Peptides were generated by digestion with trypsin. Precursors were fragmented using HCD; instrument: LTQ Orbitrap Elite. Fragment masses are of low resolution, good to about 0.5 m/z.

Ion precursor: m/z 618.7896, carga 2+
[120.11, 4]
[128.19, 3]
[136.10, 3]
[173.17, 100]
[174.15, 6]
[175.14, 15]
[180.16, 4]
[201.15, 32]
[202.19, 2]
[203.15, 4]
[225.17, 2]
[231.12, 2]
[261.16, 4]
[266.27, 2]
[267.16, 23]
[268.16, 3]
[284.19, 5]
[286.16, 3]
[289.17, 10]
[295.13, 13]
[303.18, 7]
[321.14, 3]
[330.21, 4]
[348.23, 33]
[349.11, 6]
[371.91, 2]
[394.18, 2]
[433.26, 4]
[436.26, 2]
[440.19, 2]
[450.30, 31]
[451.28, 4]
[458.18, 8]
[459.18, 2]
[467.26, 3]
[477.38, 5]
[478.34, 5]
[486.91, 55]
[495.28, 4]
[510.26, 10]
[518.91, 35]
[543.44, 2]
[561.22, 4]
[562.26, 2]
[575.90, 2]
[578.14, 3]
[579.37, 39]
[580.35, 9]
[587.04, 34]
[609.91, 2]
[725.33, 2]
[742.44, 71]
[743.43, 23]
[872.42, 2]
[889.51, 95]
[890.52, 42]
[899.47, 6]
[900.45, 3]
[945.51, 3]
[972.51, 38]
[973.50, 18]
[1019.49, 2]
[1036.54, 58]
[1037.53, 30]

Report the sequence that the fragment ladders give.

With a charge of 2+, the precursor at m/z 618.7896 amounts to 1235.565 Da as a neutral molecule.

The y series is read from the C-terminus and starts from water plus a proton (19.018):
y1 175.14: +156.12 = R
y2 303.18: +128.04 = K/Q
y3 450.30: +147.12 = F
y4 579.37: +129.07 = E
y5 742.44: +163.07 = Y
y6 889.51: +147.07 = F
y7 1036.54: +147.03 = a mass that would fit F, or M(+15.99)
From: last y ion; to: whole peptide (MH+); difference: 200.03 = a gap, perhaps A + E, or C + P, or L/I + S, or T + V

The b ladder begins at 1.007 (a proton) and is read from the N-terminus:
b2 201.15: +200.14 = a gap, perhaps A + E, or C + P, or L/I + S, or T + V
b3 348.23: +147.08 = a mass that would fit F, or M(+15.99)
b4 495.28: +147.05 = F

Result: (200.14 Da)(147.08 Da)FYEF(K/Q)R, incomplete where a mass is shown.

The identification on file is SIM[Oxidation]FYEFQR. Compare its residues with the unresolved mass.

200.14 Da is SI, whose residues add up to 200.116.
147.08 Da is M[Oxidation], whose residues add up to 147.035.
Total: 1235.564 Da calculated, 1235.565 Da from the precursor.

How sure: very high
Fragment annotation: immonium F 120.11, immonium Y 136.10, a2 173.17, y1 175.14, b2 201.15, y2-NH3 286.16, y2 303.18, b3-H2O 330.21, b3 348.23, y3-NH3 433.26, y3 450.30, y3 M+1 451.28, a4 467.26, b4-H2O 477.38, b4 495.28, y7^2 518.91, y4 579.37, y4 M+1 580.35, precursor-H2O^2 609.91, y5-NH3 725.33, y5 742.44, y5 M+1 743.43, y6-NH3 872.42, y6 889.51, y6 M+1 890.52, y7-NH3 1019.49, y7 1036.54, y7 M+1 1037.53